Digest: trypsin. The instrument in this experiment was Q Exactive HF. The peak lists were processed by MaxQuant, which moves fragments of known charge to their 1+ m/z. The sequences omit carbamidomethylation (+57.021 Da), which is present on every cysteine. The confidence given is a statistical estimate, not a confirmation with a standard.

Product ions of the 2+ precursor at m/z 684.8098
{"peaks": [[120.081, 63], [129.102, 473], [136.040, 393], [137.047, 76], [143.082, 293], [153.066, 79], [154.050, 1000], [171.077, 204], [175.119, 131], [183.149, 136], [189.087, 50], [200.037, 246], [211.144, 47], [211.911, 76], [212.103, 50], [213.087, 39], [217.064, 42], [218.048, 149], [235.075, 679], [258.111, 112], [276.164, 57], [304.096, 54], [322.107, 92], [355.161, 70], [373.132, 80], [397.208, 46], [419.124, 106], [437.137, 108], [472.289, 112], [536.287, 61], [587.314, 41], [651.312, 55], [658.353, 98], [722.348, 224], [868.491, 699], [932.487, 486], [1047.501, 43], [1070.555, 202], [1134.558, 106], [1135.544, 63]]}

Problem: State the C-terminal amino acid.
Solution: R = arginine.

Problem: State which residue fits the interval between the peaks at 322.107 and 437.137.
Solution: The observed gap, 115.030, agrees with the residue mass of aspartate (D), 115.027.

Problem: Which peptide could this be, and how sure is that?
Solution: SM[Oxidation]SDPIADM[Oxidation]LTR
ID confidence: very high

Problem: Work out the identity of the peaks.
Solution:
171.077  b2-64
175.119  y1
217.064  b2-18
235.075  b2
258.111  b3-64
276.164  y2
304.096  b3-18
322.107  b3
397.208  internal DPIA
419.124  b4-18
437.137  b4
472.289  y4-64
536.287  y4
587.314  y5-64
651.312  y5
658.353  y6-64
722.348  y6
868.491  y8-64
932.487  y8
1047.501  y9
1134.558  y10

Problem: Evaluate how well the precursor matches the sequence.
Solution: Referenced to the computed m/z of 684.8103, the error is -0.8 ppm.